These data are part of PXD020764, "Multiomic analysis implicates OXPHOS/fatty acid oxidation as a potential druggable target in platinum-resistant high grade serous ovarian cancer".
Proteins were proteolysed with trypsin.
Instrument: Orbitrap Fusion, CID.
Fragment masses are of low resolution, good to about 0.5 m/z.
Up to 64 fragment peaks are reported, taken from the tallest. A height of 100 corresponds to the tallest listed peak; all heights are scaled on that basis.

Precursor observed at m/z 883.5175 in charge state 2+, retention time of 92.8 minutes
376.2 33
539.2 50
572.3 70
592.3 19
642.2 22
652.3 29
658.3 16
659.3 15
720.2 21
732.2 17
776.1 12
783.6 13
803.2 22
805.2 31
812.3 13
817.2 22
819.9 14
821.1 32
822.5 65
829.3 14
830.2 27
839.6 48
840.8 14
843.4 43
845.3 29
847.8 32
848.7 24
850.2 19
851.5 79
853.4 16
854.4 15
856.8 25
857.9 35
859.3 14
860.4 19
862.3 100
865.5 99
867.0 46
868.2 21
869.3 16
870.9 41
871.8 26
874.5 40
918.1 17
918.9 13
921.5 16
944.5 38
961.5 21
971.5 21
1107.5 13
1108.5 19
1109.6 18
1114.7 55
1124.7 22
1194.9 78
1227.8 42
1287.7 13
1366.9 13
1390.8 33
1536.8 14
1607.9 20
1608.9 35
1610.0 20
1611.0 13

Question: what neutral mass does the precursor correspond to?
1765.020 Da, calculated as (m/z − 1.00728) × 2.

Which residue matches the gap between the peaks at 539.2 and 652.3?
The interval measures 113.1 and matches leucine or isoleucine (L/I), residue mass 113.1.

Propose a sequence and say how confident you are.
[TMT6plex]-GLGDC[Carbamidomethyl]LVK[Acetyl]IYK[TMT6plex]
Match confidence: 99%
Other candidates: none

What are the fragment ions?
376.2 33 y1
539.2 50 y2
572.3 70 b4
592.3 19 ?
642.2 22 ?
652.3 29 y3
658.3 16 ?
659.3 15 ?
720.2 21 ?
732.2 17 b5
776.1 12 ?
783.6 13 ?
803.2 22 ?
805.2 31 ?
812.3 13 ?
817.2 22 ?
819.9 14 ?
821.1 32 ?
822.5 65 y4
829.3 14 ?
830.2 27 ?
839.6 48 ?
840.8 14 ?
843.4 43 ?
845.3 29 b6
847.8 32 ?
848.7 24 ?
850.2 19 ?
851.5 79 ?
853.4 16 ?
854.4 15 ?
856.8 25 ?
857.9 35 ?
859.3 14 ?
860.4 19 ?
862.3 100 ?
865.5 99 ?
867.0 46 ?
868.2 21 ?
869.3 16 ?
870.9 41 ?
871.8 26 ?
874.5 40 prec-H2O++
918.1 17 ?
918.9 13 ?
921.5 16 y5
944.5 38 b7
961.5 21 ?
971.5 21 ?
1107.5 13 ?
1108.5 19 ?
1109.6 18 ?
1114.7 55 b8
1124.7 22 ?
1194.9 78 y7
1227.8 42 b9
1287.7 13 ?
1366.9 13 y9
1390.8 33 b10
1536.8 14 ?
1607.9 20 ?
1608.9 35 ?
1610.0 20 ?
1611.0 13 ?

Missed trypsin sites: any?
Missed cleavages: none.

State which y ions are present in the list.
y1, y2, y3, y4, y5, y7 and y9.

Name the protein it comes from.
ADP/ATP translocase 2 (SLC25A5, P05141), residues 156 to 166.

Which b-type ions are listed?
b4, b5, b6, b7, b8, b9 and b10.